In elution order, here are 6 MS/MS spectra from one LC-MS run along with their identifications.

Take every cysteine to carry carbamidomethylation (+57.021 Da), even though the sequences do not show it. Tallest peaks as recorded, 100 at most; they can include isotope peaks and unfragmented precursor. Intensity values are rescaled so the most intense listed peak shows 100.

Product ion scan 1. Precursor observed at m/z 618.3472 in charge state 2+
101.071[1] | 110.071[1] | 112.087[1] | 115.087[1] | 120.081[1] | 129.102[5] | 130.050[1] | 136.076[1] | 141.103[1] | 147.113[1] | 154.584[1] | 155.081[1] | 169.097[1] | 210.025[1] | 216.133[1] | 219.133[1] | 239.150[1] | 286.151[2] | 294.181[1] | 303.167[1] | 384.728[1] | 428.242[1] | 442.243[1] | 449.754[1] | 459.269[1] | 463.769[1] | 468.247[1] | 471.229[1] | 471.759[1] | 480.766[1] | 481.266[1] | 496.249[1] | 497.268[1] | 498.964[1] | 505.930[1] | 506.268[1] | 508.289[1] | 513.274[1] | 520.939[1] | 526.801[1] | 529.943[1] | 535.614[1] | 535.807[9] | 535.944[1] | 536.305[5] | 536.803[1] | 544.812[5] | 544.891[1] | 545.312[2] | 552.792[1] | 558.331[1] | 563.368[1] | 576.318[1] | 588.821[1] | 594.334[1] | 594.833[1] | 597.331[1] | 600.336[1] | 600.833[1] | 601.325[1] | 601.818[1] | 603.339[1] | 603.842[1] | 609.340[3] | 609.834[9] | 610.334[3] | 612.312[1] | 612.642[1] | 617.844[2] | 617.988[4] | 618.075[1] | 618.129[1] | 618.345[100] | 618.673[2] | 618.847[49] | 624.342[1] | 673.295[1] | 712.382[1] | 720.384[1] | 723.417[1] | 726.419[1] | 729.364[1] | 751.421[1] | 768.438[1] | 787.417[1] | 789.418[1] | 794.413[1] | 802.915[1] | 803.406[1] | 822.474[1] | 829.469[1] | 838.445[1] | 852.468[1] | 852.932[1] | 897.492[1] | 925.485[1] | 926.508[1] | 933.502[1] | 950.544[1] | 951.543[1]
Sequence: (+42.01)-SRQVVRSSKF
Certainty: confident
Calculated monoisotopic mass: 1234.6782 Da
Share of listed intensity explained: 84%
Protein: Coronin-1A (CORO1A, P31146)
Protein's organism: Homo sapiens
Stretches of unproven order: none
Assignments: 101.071 imm(Q); 112.087 imm(R-17); 120.081 imm(F); 130.050 b1; 216.133 int SK; 286.151 b2; 294.181 y2; 303.167 int SSK; 384.728 b6^2; 428.242 b7^2; 459.269 int RSSK; 468.247 y4; 471.759 b8^2; 496.249 b4-17; 513.274 b4; 526.801 b9-18^2; 535.807 b9^2; 536.305 b9^2 isotope; 536.803 b9^2 2nd isotope; 544.812 y9-18^2; 545.312 y9-18^2 isotope; 594.334 b5-18; 609.340 parent-18^2; 609.834 parent-17^2; 610.334 parent-17^2 isotope; 618.345 parent^2; 618.847 parent^2 isotope; 624.342 y5; 723.417 y6; 751.421 b6-17; 768.438 b6; 822.474 y7; 838.445 b7-17; 925.485 b8-17; 933.502 y8-17; 950.544 y8; 951.543 y8 isotope

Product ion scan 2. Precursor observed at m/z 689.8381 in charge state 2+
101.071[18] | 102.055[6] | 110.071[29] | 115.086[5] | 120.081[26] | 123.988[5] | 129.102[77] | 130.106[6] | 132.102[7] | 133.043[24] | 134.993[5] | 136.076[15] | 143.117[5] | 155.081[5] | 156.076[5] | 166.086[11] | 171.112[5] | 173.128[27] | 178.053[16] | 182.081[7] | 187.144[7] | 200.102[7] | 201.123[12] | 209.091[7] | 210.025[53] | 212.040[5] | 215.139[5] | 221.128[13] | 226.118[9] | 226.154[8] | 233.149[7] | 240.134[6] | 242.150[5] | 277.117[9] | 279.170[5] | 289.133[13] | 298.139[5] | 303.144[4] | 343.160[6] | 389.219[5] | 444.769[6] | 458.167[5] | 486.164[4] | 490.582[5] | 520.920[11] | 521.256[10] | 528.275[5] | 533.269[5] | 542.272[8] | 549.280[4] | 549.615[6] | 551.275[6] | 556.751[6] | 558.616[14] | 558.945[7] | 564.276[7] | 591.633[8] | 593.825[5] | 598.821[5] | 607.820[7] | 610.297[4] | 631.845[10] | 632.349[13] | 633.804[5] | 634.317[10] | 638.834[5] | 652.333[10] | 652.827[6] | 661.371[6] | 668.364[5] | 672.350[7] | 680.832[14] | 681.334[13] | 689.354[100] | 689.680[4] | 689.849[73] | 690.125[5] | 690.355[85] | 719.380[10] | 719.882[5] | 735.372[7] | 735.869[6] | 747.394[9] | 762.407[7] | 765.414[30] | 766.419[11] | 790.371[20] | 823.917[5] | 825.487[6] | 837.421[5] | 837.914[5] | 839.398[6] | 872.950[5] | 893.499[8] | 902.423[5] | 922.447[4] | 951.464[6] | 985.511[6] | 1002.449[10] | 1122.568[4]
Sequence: (-17.03)-QDVCKPKYSGTL
Certainty: probable
Calculated monoisotopic mass: 1377.6599 Da
Share of listed intensity explained: 16%
Protein: Fatty acid synthase (FASN, P49327)
Protein's organism: Homo sapiens
Stretches of unproven order: D2-C4, Y8-G10
Assignments: 101.071 imm(Q); 132.102 y1; 133.043 imm(C(cam)); 136.076 imm(Y); 215.139 y2-18; 233.149 y2; 298.139 a3; 458.167 a4; 486.164 b4; 634.317 y11^2; 668.364 y6; 680.832 parent-18^2; 681.334 parent-18^2 isotope; 747.394 y7-18; 765.414 y7; 766.419 y7 isotope; 839.398 b7; 893.499 y8

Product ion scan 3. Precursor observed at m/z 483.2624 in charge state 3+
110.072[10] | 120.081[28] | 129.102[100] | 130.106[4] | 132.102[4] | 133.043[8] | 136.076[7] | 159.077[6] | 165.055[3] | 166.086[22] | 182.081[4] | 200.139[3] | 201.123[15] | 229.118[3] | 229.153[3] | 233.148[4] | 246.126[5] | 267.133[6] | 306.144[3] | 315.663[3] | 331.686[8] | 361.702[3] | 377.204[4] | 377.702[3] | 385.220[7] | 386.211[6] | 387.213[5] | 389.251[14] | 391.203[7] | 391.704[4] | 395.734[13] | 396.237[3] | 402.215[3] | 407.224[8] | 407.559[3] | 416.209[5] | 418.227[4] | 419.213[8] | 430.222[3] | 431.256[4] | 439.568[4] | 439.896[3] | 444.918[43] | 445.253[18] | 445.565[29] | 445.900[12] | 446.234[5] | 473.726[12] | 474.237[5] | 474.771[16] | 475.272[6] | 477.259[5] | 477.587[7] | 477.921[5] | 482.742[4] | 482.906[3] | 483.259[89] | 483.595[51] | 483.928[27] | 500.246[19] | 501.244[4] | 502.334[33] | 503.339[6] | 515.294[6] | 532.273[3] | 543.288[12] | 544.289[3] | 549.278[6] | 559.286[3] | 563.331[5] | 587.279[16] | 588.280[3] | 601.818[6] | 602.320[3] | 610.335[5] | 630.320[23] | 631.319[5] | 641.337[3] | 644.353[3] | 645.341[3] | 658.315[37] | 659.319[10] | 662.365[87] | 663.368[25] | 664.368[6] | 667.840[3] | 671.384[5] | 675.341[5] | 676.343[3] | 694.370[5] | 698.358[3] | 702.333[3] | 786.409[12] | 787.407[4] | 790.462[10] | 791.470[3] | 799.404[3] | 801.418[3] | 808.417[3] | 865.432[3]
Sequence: DIRDSAKCIRTL
Certainty: confident
Calculated monoisotopic mass: 1446.7613 Da
Share of listed intensity explained: 64%
Stretches of unproven order: none
Assignments: 132.102 y1; 133.043 imm(C(cam)); 200.139 int AK; 201.123 a2; 229.118 b2; 233.148 y2; 331.686 y5^2; 385.220 b3; 389.251 y3; 395.734 y6^2; 396.237 y6^2 isotope; 402.215 int KCI; 407.224 y10^3; 407.559 y10^3 isotope; 430.222 int CIR; 431.256 y7^2; 444.918 y11^3; 445.253 y11^3 isotope; 473.726 b8^2; 474.771 y8^2; 475.272 y8^2 isotope; 477.259 parent-18^3; 477.587 parent-17^3; 477.921 parent-17^3 isotope; 483.259 parent^3; 483.595 parent^3 isotope; 483.928 parent^3 2nd isotope; 500.246 b4; 502.334 y4; 503.339 y4 isotope; 559.286 a5; 587.279 b5; 588.280 b5 isotope; 601.818 y10-17^2; 602.320 y10-17^2 isotope; 610.335 y10^2; 630.320 a6; 631.319 a6 isotope; 644.353 y5-18; 645.341 y5-17; 658.315 b6; 659.319 b6 isotope; 662.365 y5; 663.368 y5 isotope; 664.368 y5 2nd isotope; 786.409 b7; 787.407 b7 isotope; 790.462 y6; 791.470 y6 isotope
Likely also present: TGNMARAVF [z=2] - 159.077 b2; 166.086 y1; 563.331 y5; 694.370 y6; 702.333 b7; 808.417 y7; 865.432 y8

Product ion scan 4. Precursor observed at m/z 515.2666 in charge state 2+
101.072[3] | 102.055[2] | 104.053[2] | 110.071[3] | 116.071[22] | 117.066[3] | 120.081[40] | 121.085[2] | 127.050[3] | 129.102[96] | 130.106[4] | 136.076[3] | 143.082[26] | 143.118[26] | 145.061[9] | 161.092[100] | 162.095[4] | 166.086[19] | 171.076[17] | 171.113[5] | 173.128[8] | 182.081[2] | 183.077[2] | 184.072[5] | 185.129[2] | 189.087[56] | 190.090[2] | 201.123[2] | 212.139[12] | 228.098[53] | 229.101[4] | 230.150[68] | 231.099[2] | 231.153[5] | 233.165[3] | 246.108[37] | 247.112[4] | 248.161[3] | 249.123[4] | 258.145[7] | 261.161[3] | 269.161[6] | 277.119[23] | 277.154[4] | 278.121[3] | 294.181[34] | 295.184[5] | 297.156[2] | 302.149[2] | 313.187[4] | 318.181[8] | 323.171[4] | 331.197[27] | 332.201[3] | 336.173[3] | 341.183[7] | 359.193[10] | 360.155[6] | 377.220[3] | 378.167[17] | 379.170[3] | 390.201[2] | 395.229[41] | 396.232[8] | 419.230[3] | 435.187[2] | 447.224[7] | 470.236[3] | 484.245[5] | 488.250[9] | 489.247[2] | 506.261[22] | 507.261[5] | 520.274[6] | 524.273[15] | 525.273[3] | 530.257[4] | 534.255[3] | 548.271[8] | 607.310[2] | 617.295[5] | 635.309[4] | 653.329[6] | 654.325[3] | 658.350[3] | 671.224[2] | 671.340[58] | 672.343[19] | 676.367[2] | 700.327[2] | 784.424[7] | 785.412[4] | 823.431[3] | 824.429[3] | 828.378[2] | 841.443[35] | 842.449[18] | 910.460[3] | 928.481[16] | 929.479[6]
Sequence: TSGIFETKF
Certainty: confident
Calculated monoisotopic mass: 1028.5179 Da
Share of listed intensity explained: 79%
Protein: Guanine nucleotide-binding protein G(s) subunit alpha isoforms short (GNAS, P63092)
Protein's organism: Homo sapiens
Stretches of unproven order: none
Assignments: 102.055 imm(E); 117.066 int SG-28; 120.081 imm(F); 121.085 imm(F) isotope; 127.050 int SG-18; 143.118 int GI-28; 145.061 int SG; 161.092 a2; 162.095 a2 isotope; 166.086 y1; 171.076 b2-18; 171.113 int GI; 189.087 b2; 190.090 b2 isotope; 212.139 int TK-18; 228.098 b3-18; 229.101 b3-18 isotope; 230.150 int TK; 231.099 int ET; 231.153 int TK isotope; 233.165 int IF-28; 246.108 b3; 247.112 b3 isotope; 249.123 int FE-28; 258.145 int SGI; 261.161 int IF; 277.119 int FE; 277.154 y2-17; 278.121 int FE isotope; 294.181 y2; 295.184 y2 isotope; 318.181 int GIF; 331.197 a4; 332.201 a4 isotope; 336.173 y5^2; 341.183 b4-18; 359.193 b4; 360.155 int FET-18; 377.220 y3-18; 378.167 int FET; 379.170 int FET isotope; 390.201 int IFE; 395.229 y3; 396.232 y3 isotope; 447.224 int GIFE; 488.250 b5-18; 506.261 b5; 507.261 b5 isotope; 524.273 y4; 525.273 y4 isotope; 607.310 a6; 617.295 b6-18; 635.309 b6; 653.329 y5-18; 671.340 y5; 672.343 y5 isotope; 784.424 y6; 823.431 y7-18; 824.429 y7-18 isotope; 841.443 y7; 842.449 y7 isotope; 910.460 y8-18; 928.481 y8; 929.479 y8 isotope

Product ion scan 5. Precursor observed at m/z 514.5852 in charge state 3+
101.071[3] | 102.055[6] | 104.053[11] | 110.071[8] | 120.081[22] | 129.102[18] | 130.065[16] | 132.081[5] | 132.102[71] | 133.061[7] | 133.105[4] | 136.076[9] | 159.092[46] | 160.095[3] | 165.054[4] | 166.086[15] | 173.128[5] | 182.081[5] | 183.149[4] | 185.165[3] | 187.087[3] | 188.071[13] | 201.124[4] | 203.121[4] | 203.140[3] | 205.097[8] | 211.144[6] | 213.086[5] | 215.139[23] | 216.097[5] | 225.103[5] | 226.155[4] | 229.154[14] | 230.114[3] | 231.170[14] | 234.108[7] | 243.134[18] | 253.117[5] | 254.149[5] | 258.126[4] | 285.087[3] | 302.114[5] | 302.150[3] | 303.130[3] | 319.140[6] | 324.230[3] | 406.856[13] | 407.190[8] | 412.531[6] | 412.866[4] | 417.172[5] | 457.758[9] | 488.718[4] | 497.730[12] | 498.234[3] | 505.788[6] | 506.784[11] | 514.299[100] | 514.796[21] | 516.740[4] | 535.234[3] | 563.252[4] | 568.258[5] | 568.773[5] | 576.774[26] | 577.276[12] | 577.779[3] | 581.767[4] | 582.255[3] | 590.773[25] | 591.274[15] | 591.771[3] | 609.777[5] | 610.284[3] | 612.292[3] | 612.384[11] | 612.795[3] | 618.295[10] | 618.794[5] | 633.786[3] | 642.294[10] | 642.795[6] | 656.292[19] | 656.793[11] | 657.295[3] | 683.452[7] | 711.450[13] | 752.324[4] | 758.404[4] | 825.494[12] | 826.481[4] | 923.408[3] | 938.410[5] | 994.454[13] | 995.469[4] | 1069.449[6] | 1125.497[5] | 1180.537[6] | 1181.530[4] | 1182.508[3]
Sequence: LENGKHDEAWMVL
Certainty: confident
Calculated monoisotopic mass: 1540.7344 Da
Share of listed intensity explained: 35%
Protein: Synaptic vesicle glycoprotein 2A (SV2A, Q7L0J3)
Protein's organism: Homo sapiens
Stretches of unproven order: L1-E2, N3-A9
Assignments: 102.055 imm(E); 104.053 imm(M); 110.071 imm(H); 132.102 y1; 133.105 y1 isotope; 159.092 imm(W); 160.095 imm(W) isotope; 215.139 a2; 231.170 y2; 243.134 b2; 497.730 b9^2; 498.234 b9^2 isotope; 581.767 b10-18^2; 582.255 b10-17^2; 590.773 b10^2; 591.274 b10^2 isotope; 591.771 b10^2 2nd isotope; 656.292 b11^2; 656.793 b11^2 isotope; 657.295 b11^2 2nd isotope; 994.454 b9; 1180.537 b10; 1181.530 b10 isotope

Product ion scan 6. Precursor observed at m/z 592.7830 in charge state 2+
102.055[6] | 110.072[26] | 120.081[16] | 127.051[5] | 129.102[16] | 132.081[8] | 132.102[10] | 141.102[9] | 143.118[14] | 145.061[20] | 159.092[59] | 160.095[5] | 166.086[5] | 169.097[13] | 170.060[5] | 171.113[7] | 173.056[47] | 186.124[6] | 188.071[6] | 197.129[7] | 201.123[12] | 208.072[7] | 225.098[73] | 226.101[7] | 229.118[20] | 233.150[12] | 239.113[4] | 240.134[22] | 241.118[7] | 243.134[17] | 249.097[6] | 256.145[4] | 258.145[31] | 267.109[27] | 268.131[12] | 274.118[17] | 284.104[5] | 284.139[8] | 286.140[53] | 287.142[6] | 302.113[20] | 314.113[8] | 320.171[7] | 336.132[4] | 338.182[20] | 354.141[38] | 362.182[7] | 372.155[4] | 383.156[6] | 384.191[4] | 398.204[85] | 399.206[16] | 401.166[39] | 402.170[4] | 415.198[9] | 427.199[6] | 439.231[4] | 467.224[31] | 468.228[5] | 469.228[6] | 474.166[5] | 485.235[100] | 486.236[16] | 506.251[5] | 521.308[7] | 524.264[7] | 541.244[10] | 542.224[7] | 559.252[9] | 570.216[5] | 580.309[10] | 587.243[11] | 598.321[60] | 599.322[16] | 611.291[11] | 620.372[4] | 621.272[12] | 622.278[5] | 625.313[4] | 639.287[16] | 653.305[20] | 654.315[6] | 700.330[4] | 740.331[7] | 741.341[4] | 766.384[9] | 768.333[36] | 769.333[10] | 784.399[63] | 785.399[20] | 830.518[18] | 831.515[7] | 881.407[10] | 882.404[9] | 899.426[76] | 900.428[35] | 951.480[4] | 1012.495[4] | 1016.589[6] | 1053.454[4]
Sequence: DGLDWLSHEL
Certainty: confident
Calculated monoisotopic mass: 1183.5510 Da
Share of listed intensity explained: 73%
Protein: ADP-ribosylation factor 5 (ARF5, P84085)
Protein's organism: Homo sapiens
Stretches of unproven order: D1-G2, H8-E9
Assignments: 102.055 imm(E); 110.072 imm(H); 132.102 y1; 143.118 int GL-28; 145.061 a2; 159.092 imm(W); 160.095 imm(W) isotope; 171.113 int GL; 173.056 b2; 201.123 int LS; 225.098 int SH; 226.101 int SH isotope; 229.118 int LD; 239.113 int HE-28; 243.134 y2-18; 249.097 int HE-18; 258.145 a3; 267.109 int HE; 268.131 b3-18; 274.118 int DW-28; 286.140 b3; 287.142 b3 isotope; 302.113 int DW; 320.171 int LSH-18; 336.132 int SHE-18; 338.182 int LSH; 354.141 int SHE; 383.156 b4-18; 398.204 y3; 399.206 y3 isotope; 401.166 b4; 402.170 b4 isotope; 415.198 int LDW; 467.224 y4-18; 468.228 y4-18 isotope; 485.235 y4; 486.236 y4 isotope; 524.264 int WLSH; 559.252 a5; 580.309 y5-18; 587.243 b5; 598.321 y5; 599.322 y5 isotope; 700.330 b6; 766.384 y6-18; 784.399 y6; 785.399 y6 isotope; 899.426 y7; 900.428 y7 isotope

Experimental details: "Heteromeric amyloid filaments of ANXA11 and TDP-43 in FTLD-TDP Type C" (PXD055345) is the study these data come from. Species sampled: Homo sapiens. Recorded for this sample: material: prefrontal cortex, sarkosyl-insoluble filament extract; clinical group: FTLD-TDP type C; extract: sarkosyl-insoluble, chymotrypsin digest; fraction: 3. Digested with chymotrypsin. Fragmentation by HCD; spectra measured on Q Exactive Plus.